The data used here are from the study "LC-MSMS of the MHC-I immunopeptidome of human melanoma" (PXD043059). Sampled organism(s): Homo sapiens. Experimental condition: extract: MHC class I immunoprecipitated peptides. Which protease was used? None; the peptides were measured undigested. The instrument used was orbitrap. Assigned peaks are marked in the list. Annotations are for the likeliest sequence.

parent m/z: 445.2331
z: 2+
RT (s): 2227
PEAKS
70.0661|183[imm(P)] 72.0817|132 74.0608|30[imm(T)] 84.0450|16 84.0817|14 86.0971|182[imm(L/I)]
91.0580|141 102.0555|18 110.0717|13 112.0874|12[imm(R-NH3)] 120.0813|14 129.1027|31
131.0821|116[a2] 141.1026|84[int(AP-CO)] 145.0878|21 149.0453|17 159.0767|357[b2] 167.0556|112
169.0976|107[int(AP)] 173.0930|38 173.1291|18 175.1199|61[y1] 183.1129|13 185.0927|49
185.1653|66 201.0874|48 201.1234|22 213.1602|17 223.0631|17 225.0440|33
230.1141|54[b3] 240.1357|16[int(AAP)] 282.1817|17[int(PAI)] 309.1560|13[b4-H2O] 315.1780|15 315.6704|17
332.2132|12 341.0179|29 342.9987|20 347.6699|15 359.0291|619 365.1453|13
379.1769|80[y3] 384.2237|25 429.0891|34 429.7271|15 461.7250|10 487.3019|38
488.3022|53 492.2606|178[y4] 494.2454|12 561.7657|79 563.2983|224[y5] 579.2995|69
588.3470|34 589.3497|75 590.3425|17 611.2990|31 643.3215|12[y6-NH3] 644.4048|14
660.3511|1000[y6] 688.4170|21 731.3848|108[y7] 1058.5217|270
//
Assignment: SAAPAITCR
Confidence: 0.99
Also possible: -
Theoretical neutral mass: 888.4487 Da | Error: +3.3 ppm | Matched intensity: 54% | Source protein: Proteasome inhibitor PI31 subunit (PSMF1, Q92530) | Location: 10-18 | Residues whose order the peaks leave open: S1-A2, T7-C8